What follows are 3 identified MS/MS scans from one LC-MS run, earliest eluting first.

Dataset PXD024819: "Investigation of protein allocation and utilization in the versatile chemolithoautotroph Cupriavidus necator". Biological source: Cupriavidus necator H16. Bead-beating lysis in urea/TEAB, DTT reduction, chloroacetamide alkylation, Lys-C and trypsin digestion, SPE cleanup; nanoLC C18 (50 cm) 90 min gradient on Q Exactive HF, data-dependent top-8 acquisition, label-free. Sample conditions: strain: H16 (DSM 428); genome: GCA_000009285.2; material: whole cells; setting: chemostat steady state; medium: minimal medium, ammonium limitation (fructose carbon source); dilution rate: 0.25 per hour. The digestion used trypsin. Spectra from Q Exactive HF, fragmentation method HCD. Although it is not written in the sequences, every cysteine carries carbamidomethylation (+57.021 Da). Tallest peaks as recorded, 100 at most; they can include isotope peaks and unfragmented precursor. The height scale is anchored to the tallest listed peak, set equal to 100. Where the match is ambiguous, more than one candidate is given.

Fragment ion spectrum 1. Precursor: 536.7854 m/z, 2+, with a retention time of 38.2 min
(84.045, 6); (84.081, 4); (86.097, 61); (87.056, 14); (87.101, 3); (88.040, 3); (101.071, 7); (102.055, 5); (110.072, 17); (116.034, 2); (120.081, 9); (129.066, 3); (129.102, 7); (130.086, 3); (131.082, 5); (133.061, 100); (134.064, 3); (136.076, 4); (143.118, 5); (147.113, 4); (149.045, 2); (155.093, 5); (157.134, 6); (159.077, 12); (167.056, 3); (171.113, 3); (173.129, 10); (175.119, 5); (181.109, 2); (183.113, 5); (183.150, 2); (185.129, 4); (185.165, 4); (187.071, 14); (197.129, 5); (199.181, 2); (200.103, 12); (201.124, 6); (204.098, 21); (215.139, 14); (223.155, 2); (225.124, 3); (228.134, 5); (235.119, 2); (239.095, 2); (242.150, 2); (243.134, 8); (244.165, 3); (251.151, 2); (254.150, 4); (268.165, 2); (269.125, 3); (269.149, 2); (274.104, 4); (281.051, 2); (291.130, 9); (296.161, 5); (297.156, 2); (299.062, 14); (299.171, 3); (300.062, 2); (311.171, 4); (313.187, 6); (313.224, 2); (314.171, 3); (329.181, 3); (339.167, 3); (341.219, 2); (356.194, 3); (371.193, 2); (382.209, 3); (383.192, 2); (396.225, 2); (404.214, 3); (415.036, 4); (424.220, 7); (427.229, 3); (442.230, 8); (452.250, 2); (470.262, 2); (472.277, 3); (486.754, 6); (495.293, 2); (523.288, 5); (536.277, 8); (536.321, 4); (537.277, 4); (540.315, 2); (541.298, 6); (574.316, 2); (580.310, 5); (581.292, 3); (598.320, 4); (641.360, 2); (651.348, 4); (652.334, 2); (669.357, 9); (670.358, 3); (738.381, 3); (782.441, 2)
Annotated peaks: 147.11 y1, 404.21 y3, 185.13 b2, 314.17 b3, 442.23 b4, 541.30 b5, 669.36 b6, 129.10 y1-18, 130.09 y1-17, 296.16 b3-18, 424.22 b4-18, 523.29 b5-18, 651.35 b6-18, 652.33 b6-17, 157.13 a2, 641.36 a6, 356.19 int QVQ, 84.05 imm(E-18), 84.08 imm(K-17), 86.10 imm(L/I), 101.07 imm(Q), 102.06 imm(E), 87.10 imm(L/I) 13C, 670.36 b6 13C
Candidates, best first:
1) IAEQVQQEK 0.98
Elemental formula: C45H77N13O17 | Share of listed intensity explained: 27% | Backbone bonds with an ion: 6 of 8 | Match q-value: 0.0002 | Organism: Cupriavidus necator

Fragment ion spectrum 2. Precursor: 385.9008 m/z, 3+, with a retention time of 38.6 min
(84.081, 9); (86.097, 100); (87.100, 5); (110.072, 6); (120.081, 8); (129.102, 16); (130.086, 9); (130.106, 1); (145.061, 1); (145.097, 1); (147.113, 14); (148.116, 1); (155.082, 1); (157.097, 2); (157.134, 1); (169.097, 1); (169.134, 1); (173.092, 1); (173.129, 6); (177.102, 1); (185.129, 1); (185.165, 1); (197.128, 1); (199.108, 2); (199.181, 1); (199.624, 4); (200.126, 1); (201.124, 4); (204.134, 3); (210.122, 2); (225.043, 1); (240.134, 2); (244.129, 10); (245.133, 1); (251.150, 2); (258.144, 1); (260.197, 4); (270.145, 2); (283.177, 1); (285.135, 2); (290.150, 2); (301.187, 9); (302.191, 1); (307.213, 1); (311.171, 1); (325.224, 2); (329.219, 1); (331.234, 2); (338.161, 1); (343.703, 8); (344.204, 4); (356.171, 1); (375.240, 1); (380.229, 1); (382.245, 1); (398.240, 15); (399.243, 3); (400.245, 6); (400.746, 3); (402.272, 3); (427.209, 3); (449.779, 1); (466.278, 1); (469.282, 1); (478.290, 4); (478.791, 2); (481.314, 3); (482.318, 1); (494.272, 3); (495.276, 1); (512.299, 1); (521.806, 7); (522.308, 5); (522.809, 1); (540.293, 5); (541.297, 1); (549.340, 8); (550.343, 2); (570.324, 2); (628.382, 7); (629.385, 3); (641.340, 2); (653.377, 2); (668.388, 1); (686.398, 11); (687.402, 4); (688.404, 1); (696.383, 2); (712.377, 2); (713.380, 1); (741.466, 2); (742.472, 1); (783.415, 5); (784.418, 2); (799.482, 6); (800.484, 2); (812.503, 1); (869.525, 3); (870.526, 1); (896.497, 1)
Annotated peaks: 147.11 y1, 260.20 y2, 331.23 y3, 402.27 y4, 549.34 y5, 686.40 y6, 343.70 y6(2+), 799.48 y7, 400.25 y7(2+), 449.78 y8(2+), 478.29 y9(2+), 521.81 y10(2+), 201.12 b2, 258.14 b3, 896.50 b9, 129.10 y1-18, 130.09 y1-17, 240.13 b3-18, 173.13 a2, 380.23 parent-17(3+), 145.06 int SG, 157.10 int GV, 157.13 int AL-28, 185.13 int AL, 244.13 int SGV, 251.15 int IH, 285.14 int HF, 290.15 int FAA, 356.17 int HFA, 427.21 int HFAA, 84.08 imm(K-17), 86.10 imm(L/I), 110.07 imm(H), 120.08 imm(F), 87.10 imm(L/I) 13C, 130.11 y1-18 13C, 148.12 y1 13C, 245.13 int SGV 13C, 344.20 y6(2+) 13C, 400.75 y7(2+) 13C, 478.79 y9(2+) 13C, 522.31 y10(2+) 13C, 522.81 y10(2+) 13C2, 550.34 y5 13C, 687.40 y6 13C, 688.40 y6 13C2, 800.48 y7 13C
Candidates, best first:
1) ISGVIHFAALK 0.99
Elemental formula: C55H90N14O13 | Share of listed intensity explained: 72% | Backbone bonds with an ion: 10 of 10 | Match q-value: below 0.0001 | Organism: Cupriavidus necator
Likely interfering peptide: KPVVGFIAGVTAPPGK [z=4] - 204.13 y2, 301.19 y3, 325.22 b3, 398.24 y4, 481.31 b5, 570.32 y6, 628.38 b6, 741.47 b7, 812.50 b8, 869.53 b9

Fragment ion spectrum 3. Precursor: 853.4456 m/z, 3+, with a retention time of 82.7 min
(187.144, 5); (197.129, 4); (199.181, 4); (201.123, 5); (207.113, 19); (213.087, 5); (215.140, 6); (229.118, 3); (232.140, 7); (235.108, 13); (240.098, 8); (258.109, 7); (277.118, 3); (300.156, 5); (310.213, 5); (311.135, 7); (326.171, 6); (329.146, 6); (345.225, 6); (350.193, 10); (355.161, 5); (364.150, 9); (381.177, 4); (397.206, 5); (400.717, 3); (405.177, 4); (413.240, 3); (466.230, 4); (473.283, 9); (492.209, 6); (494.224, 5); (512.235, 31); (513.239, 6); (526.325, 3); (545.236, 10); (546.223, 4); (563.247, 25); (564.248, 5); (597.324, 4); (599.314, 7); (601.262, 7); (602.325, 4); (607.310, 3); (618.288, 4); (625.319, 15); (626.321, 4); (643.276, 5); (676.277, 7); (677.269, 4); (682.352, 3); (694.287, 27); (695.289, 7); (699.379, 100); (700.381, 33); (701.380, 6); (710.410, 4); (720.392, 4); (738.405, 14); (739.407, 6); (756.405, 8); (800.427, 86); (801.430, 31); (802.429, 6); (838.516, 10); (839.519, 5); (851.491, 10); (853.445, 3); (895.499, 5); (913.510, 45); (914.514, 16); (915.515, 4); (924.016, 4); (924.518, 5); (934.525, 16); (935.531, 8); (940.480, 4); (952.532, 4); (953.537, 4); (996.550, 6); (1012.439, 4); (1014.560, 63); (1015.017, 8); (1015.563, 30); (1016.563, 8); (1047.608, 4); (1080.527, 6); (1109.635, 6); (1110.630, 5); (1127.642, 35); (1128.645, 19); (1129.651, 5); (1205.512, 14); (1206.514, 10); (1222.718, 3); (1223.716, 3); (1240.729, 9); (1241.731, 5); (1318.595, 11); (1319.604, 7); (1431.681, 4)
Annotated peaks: 232.14 y2, 345.23 y3, 473.28 y4, 602.33 y5, 699.38 y6, 350.19 y6(2+), 800.43 y7, 400.72 y7(2+), 913.51 y8, 1014.56 y9, 1127.64 y10, 1240.73 y11, 235.11 b2, 364.15 b3, 492.21 b4, 563.25 b5, 694.29 b6, 1205.51 b11, 1318.60 b12, 1431.68 b13, 682.35 y6-17, 895.50 y8-18, 996.55 y9-18, 1109.64 y10-18, 1222.72 y11-18, 924.02 y17-18(2+), 545.24 b5-18, 546.22 b5-17, 676.28 b6-18, 207.11 a2, 853.45 parent(3+), 187.14 int LT-28, 197.13 int LT-18, 201.12 int DL-28, 213.09 int PD, 215.14 int LT, 229.12 int DL, 240.10 int EQ-18, 258.11 int EQ, 277.12 int FE, 300.16 int DLA, 311.14 int EQA-18, 326.17 int PDL, 329.15 int EQA, 355.16 int PEQ, 397.21 int PDLA, 405.18 int FEQ, 413.24 int LADL, 512.24 int PDLAD, 625.32 int PDLADL, 513.24 int PDLAD 13C, 564.25 b5 13C, 626.32 int PDLADL 13C, 695.29 b6 13C, 700.38 y6 13C, 701.38 y6 13C2, 801.43 y7 13C, 802.43 y7 13C2, 914.51 y8 13C, 915.52 y8 13C2, 924.52 y17-18(2+) 13C, 1015.56 y9 13C, 1016.56 y9 13C2, 1110.63 y10-18 13C, 1128.65 y10 13C, 1129.65 y10 13C2, 1206.51 b11 13C, 1223.72 y11-18 13C, 1241.73 y11 13C, 1319.60 b12 13C
Candidates, best first:
1) SFEQAMPDLADLLLTLTPEQIGR 0.99
Elemental formula: C113H184N28O37S | Share of listed intensity explained: 84% | Backbone bonds with an ion: 16 of 22 | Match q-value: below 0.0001